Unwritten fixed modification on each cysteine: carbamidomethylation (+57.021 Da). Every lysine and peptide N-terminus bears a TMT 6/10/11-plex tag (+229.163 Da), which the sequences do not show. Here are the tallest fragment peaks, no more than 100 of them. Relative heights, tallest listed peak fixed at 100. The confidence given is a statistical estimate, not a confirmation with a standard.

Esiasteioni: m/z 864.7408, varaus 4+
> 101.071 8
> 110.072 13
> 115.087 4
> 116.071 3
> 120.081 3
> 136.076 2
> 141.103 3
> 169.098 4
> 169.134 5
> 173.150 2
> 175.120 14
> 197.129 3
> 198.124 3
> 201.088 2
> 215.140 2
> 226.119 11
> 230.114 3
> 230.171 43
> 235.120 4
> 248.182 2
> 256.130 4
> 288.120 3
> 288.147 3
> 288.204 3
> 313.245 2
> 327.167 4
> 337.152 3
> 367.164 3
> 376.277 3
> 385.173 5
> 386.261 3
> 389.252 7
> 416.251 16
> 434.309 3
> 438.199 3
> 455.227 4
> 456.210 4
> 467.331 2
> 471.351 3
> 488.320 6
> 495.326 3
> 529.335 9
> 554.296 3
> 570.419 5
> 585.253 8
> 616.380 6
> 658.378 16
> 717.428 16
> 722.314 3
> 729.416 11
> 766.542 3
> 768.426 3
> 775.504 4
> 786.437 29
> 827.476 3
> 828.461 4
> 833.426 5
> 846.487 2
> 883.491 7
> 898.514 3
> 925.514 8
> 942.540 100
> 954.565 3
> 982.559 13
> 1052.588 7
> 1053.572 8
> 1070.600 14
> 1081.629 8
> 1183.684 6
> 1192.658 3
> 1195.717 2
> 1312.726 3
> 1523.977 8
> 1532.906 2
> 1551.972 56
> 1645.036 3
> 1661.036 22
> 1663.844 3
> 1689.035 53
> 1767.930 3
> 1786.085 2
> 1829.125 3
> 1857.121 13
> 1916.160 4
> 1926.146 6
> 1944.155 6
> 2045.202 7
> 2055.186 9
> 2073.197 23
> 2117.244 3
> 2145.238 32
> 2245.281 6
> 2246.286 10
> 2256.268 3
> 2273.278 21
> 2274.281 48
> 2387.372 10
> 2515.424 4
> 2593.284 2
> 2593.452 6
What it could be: {"WIEAGPVVLKHPASEAEIQPQTQVTLR": "confident, 99%"}
Molecular formula: C151[13C]8H257N39[15N]2O44 | Theoretical neutral mass: 3454.9342 Da | Bond coverage: 24 of 26 | Protein match: Inactive tyrosine-protein kinase 7 (PTK7, Q13308) | Location: 123-149 | Taxon: Homo sapiens | Measured neutral mass: 3454.934 Da | Order not fixed by the main ion series: L9-K10, P20-Q21
Ions assigned: 101.071 imm Q; 110.072 imm H; 141.103 internal PA-CO; 169.098 internal PA; 169.134 internal PV-CO; 175.120 y1; 197.129 internal PV; 198.124 internal QP-CO; 201.088 internal EA; 215.140 internal TL; 226.119 internal QP; 230.114 internal QT; 230.171 cleaved tag; 235.120 internal HP; 256.130 internal PAS; 288.120 internal ASE; 288.204 y2; 327.167 internal PQT; 385.173 internal PASE; 389.252 y3; 416.251 b1; 455.227 internal QPQT; 456.210 internal PASEA; 467.331 internal KH-CO; 471.351 internal LK; 488.320 y4; 495.326 internal KH; 529.335 b2; 554.296 internal PQTQV; 570.419 internal VLK; 585.253 internal PASEAE; 616.380 y5; 658.378 b3; 717.428 y6; 729.416 b4; 766.542 internal PVVLK; 768.426 b5-H2O; 786.437 b5; 827.476 y7-H2O; 828.461 y7-NH3; 883.491 b6; 925.514 y8-NH3; 942.540 y8; 954.565 a7; 982.559 b7; 1052.588 y9-H2O; 1053.572 y9-NH3; 1070.600 y9; 1081.629 b8; 1183.684 y10; 1312.726 y11; 1523.977 a10; 1551.972 b10; 1661.036 a11; 1689.035 b11; 1767.930 y16; 1786.085 b12; 1829.125 a13; 1857.121 b13; 1916.160 a14; 1926.146 b14-H2O; 1944.155 b14; 2045.202 a15; 2055.186 b15-H2O; 2073.197 b15; 2245.281 a17; 2246.286 a17 13C; 2256.268 b17-NH3; 2273.278 b17; 2274.281 b17 13C; 2593.452 b20-H2O

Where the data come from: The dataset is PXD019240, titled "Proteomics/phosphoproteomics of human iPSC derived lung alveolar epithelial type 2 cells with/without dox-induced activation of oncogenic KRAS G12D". The sample analysed here came from Homo sapiens. Sample conditions: strain: iPSC line with NKX2-1 GFP and SFTPC tdTomato reporters; material: iPSC-derived alveolar epithelial type 2 cells; genotype: doxycycline-inducible KRAS G12D in AAVS1; extract: whole proteome; tmt mix: doxycycline vs vehicle. The digesting enzyme was trypsin. MS/MS acquired on Q Exactive HF-X. The software merged each recognised isotope cluster into one peak at charge 1.